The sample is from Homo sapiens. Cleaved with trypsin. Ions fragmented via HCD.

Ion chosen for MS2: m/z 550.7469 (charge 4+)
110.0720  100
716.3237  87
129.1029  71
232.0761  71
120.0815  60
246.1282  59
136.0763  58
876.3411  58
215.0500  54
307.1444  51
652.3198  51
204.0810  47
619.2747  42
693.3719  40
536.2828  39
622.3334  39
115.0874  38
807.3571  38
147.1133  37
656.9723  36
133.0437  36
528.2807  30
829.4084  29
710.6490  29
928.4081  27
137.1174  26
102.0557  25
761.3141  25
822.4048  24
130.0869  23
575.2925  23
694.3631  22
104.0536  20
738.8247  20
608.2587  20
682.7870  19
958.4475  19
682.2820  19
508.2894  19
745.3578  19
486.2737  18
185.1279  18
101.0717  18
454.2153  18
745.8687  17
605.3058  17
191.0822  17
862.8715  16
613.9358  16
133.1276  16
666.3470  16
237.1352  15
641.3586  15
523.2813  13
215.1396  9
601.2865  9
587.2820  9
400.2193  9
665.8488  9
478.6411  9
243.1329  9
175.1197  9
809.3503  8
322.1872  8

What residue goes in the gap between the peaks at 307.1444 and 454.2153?
It works out to 147.0709, which fits phenylalanine (F) (residue mass 147.0684).

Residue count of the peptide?
A total of 17 residues.

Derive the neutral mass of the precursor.
The expression (m/z − 1.00728) × 4 evaluates to 2198.958 Da.

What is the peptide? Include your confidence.
AC(+57.02)INQHLMNNKDC(+57.02)FFC(+57.02)K (0.99)

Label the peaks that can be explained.
147.1133 → y1
307.1444 → y2
454.2153 → y3
601.2865 → y4
761.3141 → y5
876.3411 → y6
682.2820 → y10^2
738.8247 → y11^2
807.3571 → y12^2
928.4081 → y14^2
619.2747 → y14^3
656.9723 → y15^3
232.0761 → b2
129.1029 → y1-H2O
130.0869 → y1-NH3
862.8715 → y13-NH3^2
204.0810 → a2
101.0717 → immonium Q
104.0536 → immonium M
110.0720 → immonium H
120.0815 → immonium F
133.0437 → immonium C(cam)
682.7870 → y10^2 13C
Probably co-isolated: TREEAELEANSVFR [z=3] - y1 175.1197, y2 322.1872, y4 508.2894, b5 587.2820, y5 622.3334, y6 693.3719, b6 716.3237, b7 829.4084, b8 958.4475